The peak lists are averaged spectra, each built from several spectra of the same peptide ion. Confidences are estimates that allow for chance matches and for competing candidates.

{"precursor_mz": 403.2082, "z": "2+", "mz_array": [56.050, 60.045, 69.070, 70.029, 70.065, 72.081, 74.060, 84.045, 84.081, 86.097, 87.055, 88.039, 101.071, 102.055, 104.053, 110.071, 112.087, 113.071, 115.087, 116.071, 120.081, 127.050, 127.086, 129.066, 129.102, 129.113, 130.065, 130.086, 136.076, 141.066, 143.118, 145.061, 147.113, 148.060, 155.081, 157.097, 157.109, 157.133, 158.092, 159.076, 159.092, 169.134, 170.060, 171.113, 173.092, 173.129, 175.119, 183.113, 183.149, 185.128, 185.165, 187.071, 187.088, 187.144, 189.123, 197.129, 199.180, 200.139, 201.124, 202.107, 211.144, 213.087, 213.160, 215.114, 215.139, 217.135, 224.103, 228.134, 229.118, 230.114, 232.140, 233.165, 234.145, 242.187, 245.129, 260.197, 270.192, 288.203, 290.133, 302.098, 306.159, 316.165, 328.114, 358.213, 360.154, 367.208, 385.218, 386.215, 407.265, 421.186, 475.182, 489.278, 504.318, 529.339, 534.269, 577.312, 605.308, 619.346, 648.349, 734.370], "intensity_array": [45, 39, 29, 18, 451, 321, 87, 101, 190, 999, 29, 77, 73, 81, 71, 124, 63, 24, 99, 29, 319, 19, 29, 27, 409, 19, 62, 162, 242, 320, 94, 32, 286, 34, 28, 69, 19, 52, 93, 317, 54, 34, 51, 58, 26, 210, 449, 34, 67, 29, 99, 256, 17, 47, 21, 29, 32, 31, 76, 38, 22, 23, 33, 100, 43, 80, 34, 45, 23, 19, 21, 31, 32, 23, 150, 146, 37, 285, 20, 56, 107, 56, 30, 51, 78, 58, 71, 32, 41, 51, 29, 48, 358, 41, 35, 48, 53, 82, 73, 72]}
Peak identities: y1 (147.113) | y2 (260.197) | y3 (407.265) | y4 (504.318) | y5 (619.346) | y6 (734.370) | b2 (187.071) | b3 (302.098) | y1-H2O (129.102) | y1-NH3 (130.086) | y2-H2O (242.187) | a2 (159.076) | internal DDP (328.114) | internal PFI (358.213) | internal DPF (360.154) | internal DDPF (475.182) | imm. P (70.065) | imm. K-NH3 (84.081) | imm. L/I (86.097) | imm. D (88.039) | imm. F (120.081)
Shortlist:
1) ADDPFIK [99%]
Modified residues: none; Formula: C37H56N8O12; Monoisotopic mass: 804.4018 Da; Explained intensity: 45%; Source protein: N-acetylmuramoyl-L-alanine amidase AmiC (amiC, P63883); Residues: 93-99; Order not fixed by the main ion series: none

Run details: The biological material was derived from Escherichia coli. The spectra were recorded with HCD fragmentation.